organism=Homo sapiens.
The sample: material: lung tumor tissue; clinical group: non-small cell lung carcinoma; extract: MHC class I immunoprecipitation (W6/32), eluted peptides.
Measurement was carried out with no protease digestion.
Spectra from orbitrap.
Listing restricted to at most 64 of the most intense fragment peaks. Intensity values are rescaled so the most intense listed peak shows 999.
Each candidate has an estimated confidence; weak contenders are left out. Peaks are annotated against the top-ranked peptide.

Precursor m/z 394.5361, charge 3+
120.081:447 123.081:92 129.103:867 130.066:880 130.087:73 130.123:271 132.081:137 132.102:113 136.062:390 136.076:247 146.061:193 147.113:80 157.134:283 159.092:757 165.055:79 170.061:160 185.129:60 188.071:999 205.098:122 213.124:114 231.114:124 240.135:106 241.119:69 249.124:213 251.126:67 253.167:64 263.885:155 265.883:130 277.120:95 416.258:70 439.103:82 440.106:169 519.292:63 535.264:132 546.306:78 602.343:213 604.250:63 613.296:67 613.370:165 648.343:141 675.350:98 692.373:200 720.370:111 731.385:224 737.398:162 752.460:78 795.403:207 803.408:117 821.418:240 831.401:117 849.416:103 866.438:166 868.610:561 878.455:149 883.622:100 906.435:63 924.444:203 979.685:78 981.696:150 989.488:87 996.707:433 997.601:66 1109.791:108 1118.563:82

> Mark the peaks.
y1 (205.10) | y4 (535.26) | y5 (648.34) | y7 (924.44) | y7-H2O (906.44) | b2-H2O (240.14) | b2-NH3 (241.12) | Imm-F (120.08) | Imm-W (159.09)

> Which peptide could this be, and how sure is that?
KEFELRSSW (confidence 0.99)

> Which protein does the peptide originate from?
Stromal interaction molecule 2 (STIM2, Q9P246), residues 337 to 345.

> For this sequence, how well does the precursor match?
Using the theoretical m/z of 394.5365, one obtains an error of -1.0 ppm.

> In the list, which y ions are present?
y1, y4, y5 and y7.

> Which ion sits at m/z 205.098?
That's y1 at m/z 205.098, in other words the last residue (W), charge 1+.